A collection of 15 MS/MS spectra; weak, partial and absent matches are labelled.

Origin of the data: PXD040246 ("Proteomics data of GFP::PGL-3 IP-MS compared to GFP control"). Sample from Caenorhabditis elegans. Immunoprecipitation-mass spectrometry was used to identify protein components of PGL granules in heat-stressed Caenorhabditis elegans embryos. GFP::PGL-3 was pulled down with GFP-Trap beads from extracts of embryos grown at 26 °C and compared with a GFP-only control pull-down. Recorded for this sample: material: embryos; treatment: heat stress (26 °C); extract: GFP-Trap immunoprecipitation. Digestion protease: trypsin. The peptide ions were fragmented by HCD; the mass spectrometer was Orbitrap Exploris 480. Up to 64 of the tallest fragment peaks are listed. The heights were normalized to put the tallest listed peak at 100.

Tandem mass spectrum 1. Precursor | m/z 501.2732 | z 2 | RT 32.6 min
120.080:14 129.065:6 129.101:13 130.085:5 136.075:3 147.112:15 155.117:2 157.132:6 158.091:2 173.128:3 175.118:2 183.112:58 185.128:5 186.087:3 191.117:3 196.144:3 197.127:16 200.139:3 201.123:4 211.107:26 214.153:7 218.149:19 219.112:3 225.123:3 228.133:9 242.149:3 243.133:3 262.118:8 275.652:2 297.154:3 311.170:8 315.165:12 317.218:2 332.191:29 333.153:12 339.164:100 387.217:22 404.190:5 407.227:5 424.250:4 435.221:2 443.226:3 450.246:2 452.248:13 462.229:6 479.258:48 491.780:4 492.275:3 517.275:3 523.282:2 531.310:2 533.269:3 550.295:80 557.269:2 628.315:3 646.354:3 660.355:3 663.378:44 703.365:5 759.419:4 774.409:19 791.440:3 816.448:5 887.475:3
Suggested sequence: (-18.01)-EVQLAFNAK
Certainty: likely, 75%
Annotated peaks: 147.112 is y1, 218.149 is y2, 332.191 is y3, 479.258 is y4, 550.295 is y5, 275.652 is y5 2+, 663.378 is y6, 791.440 is y7, 211.107 is b2, 339.164 is b3, 452.248 is b4, 523.282 is b5, 129.101 is y1-H2O, 130.085 is y1-NH3, 200.139 is y2-H2O, 201.123 is y2-NH3, 315.165 is y3-NH3, 462.229 is y4-NH3, 533.269 is y5-NH3, 646.354 is y6-NH3, 774.409 is y7-NH3, 435.221 is b4-NH3, 183.112 is a2, 311.170 is a3, 424.250 is a4, 157.132 is int. LA-CO, 158.091 is int. NA-CO, 185.128 is int. LA, 186.087 is int. NA, 191.117 is int. AF-CO, 214.153 is int. QL-CO, 219.112 is int. AF, 228.133 is int. VQ, 242.149 is int. QL, 262.118 is int. FN, 333.153 is int. AFN, 404.190 is int. AFNA, 120.080 is immonium F

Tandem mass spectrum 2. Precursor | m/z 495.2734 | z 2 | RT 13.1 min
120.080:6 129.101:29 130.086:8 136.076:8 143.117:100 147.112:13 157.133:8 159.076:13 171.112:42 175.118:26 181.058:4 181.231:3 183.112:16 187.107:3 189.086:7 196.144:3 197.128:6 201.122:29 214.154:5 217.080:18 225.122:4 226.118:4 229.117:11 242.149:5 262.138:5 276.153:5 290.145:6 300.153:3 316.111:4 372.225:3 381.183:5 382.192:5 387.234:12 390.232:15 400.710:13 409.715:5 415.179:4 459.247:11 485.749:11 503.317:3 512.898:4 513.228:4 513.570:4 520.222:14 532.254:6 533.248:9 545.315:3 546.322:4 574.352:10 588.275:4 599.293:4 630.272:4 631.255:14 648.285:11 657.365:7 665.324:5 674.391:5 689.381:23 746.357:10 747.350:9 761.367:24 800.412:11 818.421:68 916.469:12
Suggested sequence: AVEDAIKDK as its M+1 isotope
Certainty: very likely, 90%
Explained intensity: 55%
Annotated peaks: 147.112 is y1, 262.138 is y2, 390.232 is y3, 503.317 is y4, 574.352 is y5, 689.381 is y6, 818.421 is y7, 409.715 is y7 2+, 459.247 is y8 2+, 171.112 is b2, 300.153 is b3, 415.179 is b4, 599.293 is b6, 129.101 is y1-H2O, 130.086 is y1-NH3, 372.225 is y3-H2O, 800.412 is y7-H2O, 400.710 is y7-H2O 2+, 143.117 is a2, 201.122 is int. VE-CO, 229.117 is int. VE, 316.111 is int. EDA

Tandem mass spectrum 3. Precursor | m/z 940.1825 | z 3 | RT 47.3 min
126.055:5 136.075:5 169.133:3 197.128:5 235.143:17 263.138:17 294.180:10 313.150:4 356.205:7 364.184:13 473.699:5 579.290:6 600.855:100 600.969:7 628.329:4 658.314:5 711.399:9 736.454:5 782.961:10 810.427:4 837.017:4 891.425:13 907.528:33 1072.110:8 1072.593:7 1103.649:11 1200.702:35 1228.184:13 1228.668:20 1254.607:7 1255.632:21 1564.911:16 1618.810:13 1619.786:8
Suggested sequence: VYTPSGAPSSVHAPPAVPPVPVPTQPLR
Certainty: very likely, 90%
Explained intensity: 74%
Annotated peaks: 356.205 is y6 2+, 907.528 is y8, 1103.649 is y10, 1200.702 is y11, 600.855 is y11 2+, 1564.911 is y15, 782.961 is y15 2+, 1072.110 is y21 2+, 1228.184 is y25 2+, 263.138 is b2, 364.184 is b3, 1254.607 is b13, 1618.810 is b17, 658.314 is b7-H2O, 235.143 is a2, 169.133 is int. VP-CO, 197.128 is int. VP, 294.180 is int. VPP, 313.150 is int. PSGA, 136.075 is immonium Y

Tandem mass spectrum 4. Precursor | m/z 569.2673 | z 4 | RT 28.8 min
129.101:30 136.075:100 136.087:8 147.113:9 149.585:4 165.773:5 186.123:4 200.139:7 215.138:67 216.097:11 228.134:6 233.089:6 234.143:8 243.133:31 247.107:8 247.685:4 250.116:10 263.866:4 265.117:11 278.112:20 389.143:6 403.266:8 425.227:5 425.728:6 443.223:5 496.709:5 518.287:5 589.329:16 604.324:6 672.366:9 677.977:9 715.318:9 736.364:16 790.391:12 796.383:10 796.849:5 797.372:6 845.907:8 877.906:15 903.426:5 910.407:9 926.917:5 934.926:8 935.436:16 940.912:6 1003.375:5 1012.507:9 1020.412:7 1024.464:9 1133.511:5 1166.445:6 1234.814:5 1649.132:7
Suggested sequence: LEYNYNS(+27.99)HNVYIM(+15.99)ADKQK
Certainty: likely, 80%
Annotated peaks: 147.113 is y1, 403.266 is y3, 518.287 is y4, 589.329 is y5, 736.364 is y6, 425.227 is y7 2+, 1012.507 is y8, 796.383 is y13 2+, 877.906 is y14 2+, 934.926 is y15 2+, 677.977 is y16 3+, 243.133 is b2, 129.101 is y1-H2O, 672.366 is y6-CH4SO, 845.907 is y14-CH4SO 2+, 215.138 is a2, 250.116 is int. YN-CO, 278.112 is int. YN, 443.223 is int. ADKQ, 136.075 is immonium Y, 935.436 is y15 2+ isotope

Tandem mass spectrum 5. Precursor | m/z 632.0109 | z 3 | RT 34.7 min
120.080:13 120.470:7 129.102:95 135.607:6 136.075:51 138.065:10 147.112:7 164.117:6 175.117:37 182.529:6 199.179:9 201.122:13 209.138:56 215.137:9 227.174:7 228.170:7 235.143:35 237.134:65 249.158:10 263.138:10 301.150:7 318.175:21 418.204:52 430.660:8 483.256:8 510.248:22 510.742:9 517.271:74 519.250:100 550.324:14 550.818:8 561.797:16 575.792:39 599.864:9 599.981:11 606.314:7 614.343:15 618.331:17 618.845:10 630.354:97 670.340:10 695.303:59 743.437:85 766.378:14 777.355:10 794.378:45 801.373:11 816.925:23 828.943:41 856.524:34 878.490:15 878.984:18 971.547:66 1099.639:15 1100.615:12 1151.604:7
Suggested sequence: HVTNQDVKDIIIVGADR as its M+1 isotope
Certainty: near certain, 99%
Explained intensity: 69%
Annotated peaks: 175.117 is y1, 418.204 is y4, 517.271 is y5, 630.354 is y6, 743.437 is y7, 856.524 is y8, 971.547 is y9, 1099.639 is y10, 550.324 is y10 2+, 599.864 is y11 2+, 828.943 is y15 2+, 878.490 is y16 2+, 237.134 is b2, 695.303 is b6, 794.378 is b7, 519.250 is b9 2+, 575.792 is b10 2+, 777.355 is b7-NH3, 510.248 is b9-H2O 2+, 510.742 is b9-NH3 2+, 209.138 is a2, 766.378 is a7, 199.179 is int. II-CO, 201.122 is int. VT, 227.174 is int. II, 228.170 is int. VK, 878.984 is y16 2+ isotope

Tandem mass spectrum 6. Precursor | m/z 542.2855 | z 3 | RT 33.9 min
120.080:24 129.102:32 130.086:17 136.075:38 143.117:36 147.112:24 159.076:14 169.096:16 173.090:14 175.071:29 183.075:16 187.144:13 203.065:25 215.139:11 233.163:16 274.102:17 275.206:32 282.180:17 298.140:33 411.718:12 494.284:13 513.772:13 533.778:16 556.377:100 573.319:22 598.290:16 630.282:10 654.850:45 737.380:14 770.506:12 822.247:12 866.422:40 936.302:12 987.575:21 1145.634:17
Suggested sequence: DSIYGTGC(+57.02)TIPAIKK as its M+1 isotope
Certainty: near certain, 99%
Explained intensity: 64%
Annotated peaks: 147.112 is y1, 275.206 is y2, 556.377 is y5, 770.506 is y7, 494.284 is y9 2+, 1145.634 is y11, 573.319 is y11 2+, 654.850 is y12 2+, 203.065 is b2, 129.102 is y1-H2O, 130.086 is y1-NH3, 298.140 is b3-H2O, 175.071 is a2, 159.076 is int. GT, 169.096 is int. PA, 187.144 is int. TI-CO, 215.139 is int. TI, 282.180 is int. IPA, 136.075 is immonium Y

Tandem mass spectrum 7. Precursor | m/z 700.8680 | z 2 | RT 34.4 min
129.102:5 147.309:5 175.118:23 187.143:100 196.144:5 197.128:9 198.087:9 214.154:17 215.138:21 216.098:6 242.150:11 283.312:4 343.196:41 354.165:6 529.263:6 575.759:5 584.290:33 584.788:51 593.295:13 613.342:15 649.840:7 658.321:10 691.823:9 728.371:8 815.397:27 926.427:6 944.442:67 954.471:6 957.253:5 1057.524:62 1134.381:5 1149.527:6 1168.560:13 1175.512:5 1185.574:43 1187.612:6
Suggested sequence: TIQIESDFYKR as its M+1 isotope
Certainty: near certain, 99%
Explained intensity: 86%
Annotated peaks: 175.118 is y1, 613.342 is y4, 728.371 is y5, 815.397 is y6, 944.442 is y7, 1057.524 is y8, 529.263 is y8 2+, 1185.574 is y9, 593.295 is y9 2+, 649.840 is y10 2+, 215.138 is b2, 343.196 is b3, 926.427 is y7-H2O, 1168.560 is y9-NH3, 584.290 is y9-H2O 2+, 584.788 is y9-NH3 2+, 197.128 is b2-H2O, 187.143 is a2, 214.154 is int. IQ-CO, 242.150 is int. IQ

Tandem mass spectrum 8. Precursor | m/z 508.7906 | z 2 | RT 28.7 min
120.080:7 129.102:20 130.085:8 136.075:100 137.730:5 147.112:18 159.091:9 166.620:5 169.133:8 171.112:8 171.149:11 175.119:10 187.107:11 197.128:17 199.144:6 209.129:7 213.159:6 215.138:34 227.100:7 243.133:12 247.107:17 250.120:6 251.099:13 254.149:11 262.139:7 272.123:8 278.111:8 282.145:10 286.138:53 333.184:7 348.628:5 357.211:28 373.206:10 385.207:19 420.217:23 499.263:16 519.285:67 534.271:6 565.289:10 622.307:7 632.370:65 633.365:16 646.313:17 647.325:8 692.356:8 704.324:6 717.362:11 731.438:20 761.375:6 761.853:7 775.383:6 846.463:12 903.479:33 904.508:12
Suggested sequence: LGDVIVSASR
Certainty: near certain, 99%
Explained intensity: 41%
Annotated peaks: 175.119 is y1, 333.184 is y3, 420.217 is y4, 519.285 is y5, 632.370 is y6, 731.438 is y7, 846.463 is y8, 903.479 is y9, 171.112 is b2, 286.138 is b3, 385.207 is b4, 357.211 is y7-H2O 2+, 272.123 is int. GDV

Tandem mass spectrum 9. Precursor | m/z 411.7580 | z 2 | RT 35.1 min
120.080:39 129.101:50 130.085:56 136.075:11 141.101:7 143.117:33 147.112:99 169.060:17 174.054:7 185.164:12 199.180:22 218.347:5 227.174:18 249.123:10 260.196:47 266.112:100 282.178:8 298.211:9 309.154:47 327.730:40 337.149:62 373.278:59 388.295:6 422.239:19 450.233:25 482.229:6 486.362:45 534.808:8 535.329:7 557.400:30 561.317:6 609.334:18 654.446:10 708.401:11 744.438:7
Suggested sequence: (-18.01)-EGPALLIK
Certainty: likely, 75%
Annotated peaks: 147.112 is y1, 260.196 is y2, 373.278 is y3, 486.362 is y4, 557.400 is y5, 654.446 is y6, 327.730 is y6 2+, 169.060 is b2, 266.112 is b3, 337.149 is b4, 450.233 is b5, 129.101 is y1-H2O, 130.085 is y1-NH3, 309.154 is a4, 422.239 is a5, 199.180 is int. LL-CO, 227.174 is int. LL, 282.178 is int. PAL, 298.211 is int. ALL

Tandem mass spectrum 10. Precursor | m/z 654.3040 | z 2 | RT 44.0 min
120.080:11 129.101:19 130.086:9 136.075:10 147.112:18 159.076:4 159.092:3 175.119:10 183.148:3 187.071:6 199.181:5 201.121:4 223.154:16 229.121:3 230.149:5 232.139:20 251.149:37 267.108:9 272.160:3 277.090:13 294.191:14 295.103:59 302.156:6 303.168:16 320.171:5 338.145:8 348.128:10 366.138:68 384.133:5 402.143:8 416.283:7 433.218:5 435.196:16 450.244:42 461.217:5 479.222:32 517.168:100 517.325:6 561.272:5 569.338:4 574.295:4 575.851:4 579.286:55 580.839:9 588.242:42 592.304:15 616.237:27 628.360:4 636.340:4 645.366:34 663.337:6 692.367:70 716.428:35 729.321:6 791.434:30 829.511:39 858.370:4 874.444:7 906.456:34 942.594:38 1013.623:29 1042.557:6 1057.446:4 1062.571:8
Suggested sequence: HLC(+47.98)DVLEFAGR
Certainty: very likely, 90%
Explained intensity: 46%
Annotated peaks: 175.119 is y1, 232.139 is y2, 450.244 is y4, 579.286 is y5, 692.367 is y6, 791.434 is y7, 906.456 is y8, 1057.446 is y9, 251.149 is b2, 402.143 is b3, 517.168 is b4, 616.237 is b5, 729.321 is b6, 858.370 is b7, 433.218 is y4-NH3, 561.272 is y5-H2O, 384.133 is b3-H2O, 223.154 is a2, 588.242 is a5, 120.080 is immonium F

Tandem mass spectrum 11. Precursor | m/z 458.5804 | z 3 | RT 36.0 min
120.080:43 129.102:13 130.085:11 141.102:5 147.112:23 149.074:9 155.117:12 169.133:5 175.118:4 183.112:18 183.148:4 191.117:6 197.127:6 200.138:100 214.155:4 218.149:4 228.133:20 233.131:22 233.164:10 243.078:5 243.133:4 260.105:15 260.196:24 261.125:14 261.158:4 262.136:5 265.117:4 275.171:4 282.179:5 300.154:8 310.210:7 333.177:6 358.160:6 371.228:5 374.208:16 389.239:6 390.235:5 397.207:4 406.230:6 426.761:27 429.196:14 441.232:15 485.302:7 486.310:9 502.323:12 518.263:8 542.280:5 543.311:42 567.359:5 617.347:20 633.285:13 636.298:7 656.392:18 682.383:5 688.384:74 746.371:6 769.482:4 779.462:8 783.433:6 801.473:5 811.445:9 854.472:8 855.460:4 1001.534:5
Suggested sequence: MQIFATN(+0.98)HVIAK
Certainty: near certain, 98%
Explained intensity: 30%
Annotated peaks: 147.112 is y1, 218.149 is y2, 567.359 is y5, 682.383 is y6, 783.433 is y7, 854.472 is y8, 1001.534 is y9, 260.105 is b2, 129.102 is y1-H2O, 130.085 is y1-NH3, 200.138 is y2-H2O, 243.078 is b2-NH3, 120.080 is immonium F

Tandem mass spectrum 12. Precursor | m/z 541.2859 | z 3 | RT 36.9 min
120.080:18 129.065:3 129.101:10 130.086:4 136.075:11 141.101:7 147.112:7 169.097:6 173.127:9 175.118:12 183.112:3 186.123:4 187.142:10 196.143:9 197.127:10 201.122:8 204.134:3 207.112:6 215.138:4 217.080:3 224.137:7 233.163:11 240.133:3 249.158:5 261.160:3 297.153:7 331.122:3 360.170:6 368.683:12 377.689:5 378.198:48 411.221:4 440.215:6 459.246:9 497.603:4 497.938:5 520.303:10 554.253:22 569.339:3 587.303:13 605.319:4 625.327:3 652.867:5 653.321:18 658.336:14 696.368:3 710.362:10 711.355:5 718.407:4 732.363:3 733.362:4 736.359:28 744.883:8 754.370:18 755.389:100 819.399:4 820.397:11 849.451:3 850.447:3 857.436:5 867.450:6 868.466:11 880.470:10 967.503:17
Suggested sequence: QITDNVT(-18.01)IPAQFHR
Certainty: likely, 65%
Competing matches: QIT(-18.01)DNVTIPAQFHR - long shot, 10%; QITD(-18.01)NVTIPAQFHR - long shot, 5%
Annotated peaks (top candidate): 175.118 is y1, 459.246 is y3, 587.303 is y4, 658.336 is y5, 755.389 is y6, 378.198 is y6 2+, 868.466 is y7, 754.370 is b7, 867.450 is b8, 224.137 is b2-H2O, 440.215 is b4-H2O, 554.253 is b5-H2O, 653.321 is b6-H2O, 736.359 is b7-H2O, 849.451 is b8-H2O, 141.101 is int. PA-CO, 169.097 is int. PA, 183.112 is int. VT(-18.01), 187.142 is int. IT-CO, 197.127 is int. T(-18.01)I, 215.138 is int. IT, 217.080 is int. TD, 297.153 is int. NVT(-18.01), 331.122 is int. TDN, 120.080 is immonium F, 850.447 is b8-H2O isotope

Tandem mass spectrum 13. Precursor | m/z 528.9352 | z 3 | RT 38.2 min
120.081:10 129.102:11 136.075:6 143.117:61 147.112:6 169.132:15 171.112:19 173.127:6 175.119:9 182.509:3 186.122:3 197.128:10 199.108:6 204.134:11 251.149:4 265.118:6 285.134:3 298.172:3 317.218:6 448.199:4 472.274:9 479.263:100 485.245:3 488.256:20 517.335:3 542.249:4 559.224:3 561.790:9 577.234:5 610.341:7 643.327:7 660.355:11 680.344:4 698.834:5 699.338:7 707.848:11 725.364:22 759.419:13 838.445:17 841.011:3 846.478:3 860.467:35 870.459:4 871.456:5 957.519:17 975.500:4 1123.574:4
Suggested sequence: GLEYFHLN(+0.98)GQIHR
Certainty: near certain, 98%
Explained intensity: 41%
Annotated peaks: 175.119 is y1, 610.341 is y5, 725.364 is y6, 838.445 is y7, 975.500 is y8, 488.256 is y8 2+, 561.790 is y9 2+, 643.327 is y10 2+, 707.848 is y11 2+, 171.112 is b2, 698.834 is y11-H2O 2+, 699.338 is y11-NH3 2+, 143.117 is a2, 448.199 is int. YFH, 577.234 is int. EYFH, 120.081 is immonium F, 136.075 is immonium Y

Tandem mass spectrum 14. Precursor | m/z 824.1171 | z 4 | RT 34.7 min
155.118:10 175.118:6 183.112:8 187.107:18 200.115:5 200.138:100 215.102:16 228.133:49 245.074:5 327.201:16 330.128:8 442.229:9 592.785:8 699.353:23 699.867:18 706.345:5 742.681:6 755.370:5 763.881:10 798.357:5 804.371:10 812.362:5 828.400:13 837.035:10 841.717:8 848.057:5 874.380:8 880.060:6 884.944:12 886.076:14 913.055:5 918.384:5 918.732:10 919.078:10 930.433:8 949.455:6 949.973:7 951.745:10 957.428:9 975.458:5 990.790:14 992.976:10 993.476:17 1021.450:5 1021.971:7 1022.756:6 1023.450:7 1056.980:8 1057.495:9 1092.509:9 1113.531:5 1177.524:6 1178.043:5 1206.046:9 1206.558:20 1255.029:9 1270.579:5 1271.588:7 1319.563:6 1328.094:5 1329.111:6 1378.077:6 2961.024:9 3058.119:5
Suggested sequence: NIVDVDEGGNS(+79.97)ESELEEPEKISHQQSSTR
Certainty: very likely, 95%
Explained intensity: 62%
Annotated peaks: 175.118 is y1, 706.345 is y6, 930.433 is y8, 699.353 is y12 2+, 763.881 is y13 2+, 828.400 is y14 2+, 884.944 is y15 2+, 949.455 is y16 2+, 992.976 is y17 2+, 1057.495 is y18 2+, 1255.029 is y22 2+, 837.035 is y22 3+, 1319.563 is y23 2+, 918.384 is y24 3+, 1022.756 is y27 3+, 228.133 is b2, 327.201 is b3, 442.229 is b4, 755.370 is y13-NH3 2+, 1177.524 is y21-H3PO4 2+, 1206.046 is y22-H3PO4 2+, 1270.579 is y23-H3PO4 2+, 1328.094 is y24-H3PO4 2+, 200.138 is a2, 187.107 is int. VD-CO, 215.102 is int. VD, 245.074 is int. DE, 330.128 is int. DVD, 993.476 is y17 2+ isotope, 1206.558 is y22-H3PO4 2+ isotope

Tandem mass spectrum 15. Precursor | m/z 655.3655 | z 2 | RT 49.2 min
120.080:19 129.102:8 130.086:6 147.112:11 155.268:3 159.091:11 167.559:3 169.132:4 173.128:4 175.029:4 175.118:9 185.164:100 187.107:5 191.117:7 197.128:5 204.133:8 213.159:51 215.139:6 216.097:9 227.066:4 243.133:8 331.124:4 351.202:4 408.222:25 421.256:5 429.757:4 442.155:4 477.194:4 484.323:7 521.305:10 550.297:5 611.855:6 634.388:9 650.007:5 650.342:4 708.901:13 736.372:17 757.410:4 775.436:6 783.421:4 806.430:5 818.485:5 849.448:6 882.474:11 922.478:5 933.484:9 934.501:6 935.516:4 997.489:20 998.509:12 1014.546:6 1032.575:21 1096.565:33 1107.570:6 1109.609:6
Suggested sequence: VIVDTM(+15.99)LIGFGK as its M+1 isotope
Certainty: near certain, 99%
Explained intensity: 55%
Annotated peaks: 147.112 is y1, 204.133 is y2, 351.202 is y3, 408.222 is y4, 521.305 is y5, 634.388 is y6, 882.474 is y8, 997.489 is y9, 1096.565 is y10, 213.159 is b2, 129.102 is y1-H2O, 130.086 is y1-NH3, 187.107 is y2-NH3, 185.164 is a2, 120.080 is immonium F